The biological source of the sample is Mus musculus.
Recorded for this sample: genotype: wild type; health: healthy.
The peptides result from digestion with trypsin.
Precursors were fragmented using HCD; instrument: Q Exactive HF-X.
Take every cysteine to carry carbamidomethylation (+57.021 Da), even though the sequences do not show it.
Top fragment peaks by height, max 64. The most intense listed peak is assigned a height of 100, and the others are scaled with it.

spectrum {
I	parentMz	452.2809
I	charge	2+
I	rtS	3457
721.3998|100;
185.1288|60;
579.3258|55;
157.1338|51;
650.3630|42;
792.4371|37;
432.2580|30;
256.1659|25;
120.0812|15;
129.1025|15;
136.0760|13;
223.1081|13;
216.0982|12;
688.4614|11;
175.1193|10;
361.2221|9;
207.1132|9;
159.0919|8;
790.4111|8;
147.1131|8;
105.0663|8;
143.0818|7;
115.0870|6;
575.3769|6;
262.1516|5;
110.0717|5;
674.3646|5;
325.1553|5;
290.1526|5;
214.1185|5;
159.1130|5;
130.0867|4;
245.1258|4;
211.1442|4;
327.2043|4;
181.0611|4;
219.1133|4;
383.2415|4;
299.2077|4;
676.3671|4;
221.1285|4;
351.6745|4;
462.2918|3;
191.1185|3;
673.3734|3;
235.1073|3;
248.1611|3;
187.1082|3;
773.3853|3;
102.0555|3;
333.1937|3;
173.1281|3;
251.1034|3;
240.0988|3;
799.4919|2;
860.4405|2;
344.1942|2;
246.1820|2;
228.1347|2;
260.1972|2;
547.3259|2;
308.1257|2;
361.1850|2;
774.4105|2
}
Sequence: SQILTTLK
ID confidence: probable, 90%
Calculated mass: 902.5437 Da; Precursor mass error: +3.9 ppm; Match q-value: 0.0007; Source protein: DNA fragmentation factor subunit alpha (Dffa, O54786); Species: Mus musculus
Peak annotations:
  129.1025 y1-H2O
  216.0982 b2
  688.4614 y6
  147.1131 y1
  575.3769 y5
  130.0867 y1-NH3
  462.2918 y4
  799.4919 y7-NH3
  260.1972 y2
Looks chimeric with: LAAAFAVSR, 2+, precursor 453.26. Ions: y1 175.1193, b2 185.1288, b3 256.1659, y2 262.1516, b4 327.2043, y3 361.2221, y4 432.2580, y5 579.3258, y6 650.3630, y7 721.3998, y8 792.4371